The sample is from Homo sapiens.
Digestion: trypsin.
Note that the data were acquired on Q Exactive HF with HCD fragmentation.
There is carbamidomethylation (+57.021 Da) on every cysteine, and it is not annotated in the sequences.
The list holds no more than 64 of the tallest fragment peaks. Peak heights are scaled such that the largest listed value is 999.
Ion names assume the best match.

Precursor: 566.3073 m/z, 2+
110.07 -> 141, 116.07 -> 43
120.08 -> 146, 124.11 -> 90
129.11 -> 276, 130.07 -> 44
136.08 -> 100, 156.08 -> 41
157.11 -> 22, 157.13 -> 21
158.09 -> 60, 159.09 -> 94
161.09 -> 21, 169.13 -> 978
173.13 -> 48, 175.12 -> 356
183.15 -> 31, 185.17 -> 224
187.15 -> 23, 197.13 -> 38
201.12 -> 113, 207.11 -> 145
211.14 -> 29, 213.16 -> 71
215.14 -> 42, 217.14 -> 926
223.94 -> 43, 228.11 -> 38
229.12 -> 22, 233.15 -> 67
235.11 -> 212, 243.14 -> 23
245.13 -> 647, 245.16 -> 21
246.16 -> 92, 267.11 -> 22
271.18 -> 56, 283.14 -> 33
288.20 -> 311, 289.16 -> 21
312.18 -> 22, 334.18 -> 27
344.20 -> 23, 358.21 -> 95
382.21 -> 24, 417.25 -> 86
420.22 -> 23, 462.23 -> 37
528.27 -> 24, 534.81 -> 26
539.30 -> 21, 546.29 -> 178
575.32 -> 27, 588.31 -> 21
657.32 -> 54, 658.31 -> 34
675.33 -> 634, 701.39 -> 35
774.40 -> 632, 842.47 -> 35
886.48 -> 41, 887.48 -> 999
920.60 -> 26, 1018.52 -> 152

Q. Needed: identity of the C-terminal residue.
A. Arginine, written R.

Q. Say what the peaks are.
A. {"y1-H2O": 157.11, "y1-NH3": 158.09, "y1": 175.12, "int. LV-CO": 185.17, "int. VE-CO": 201.12, "int. LV": 213.16, "int. EL-CO": 215.14, "a2": 217.14, "int. VE": 229.12, "int. EL": 243.14, "b2": 245.13, "y2-NH3": 271.18, "y2": 288.20, "int. MLV": 344.20, "b3": 358.21, "y3": 417.25, "y4": 546.29, "y5-H2O": 657.32, "y5": 675.33, "y6": 774.40, "y7": 887.48, "y8": 1018.52}

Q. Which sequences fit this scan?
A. LMLVEEELR (0.99)

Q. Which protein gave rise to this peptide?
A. Ras/Rap GTPase-activating protein SynGAP (SYNGAP1, Q96PV0), residues 1266 to 1274.

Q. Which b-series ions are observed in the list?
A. b2 and b3.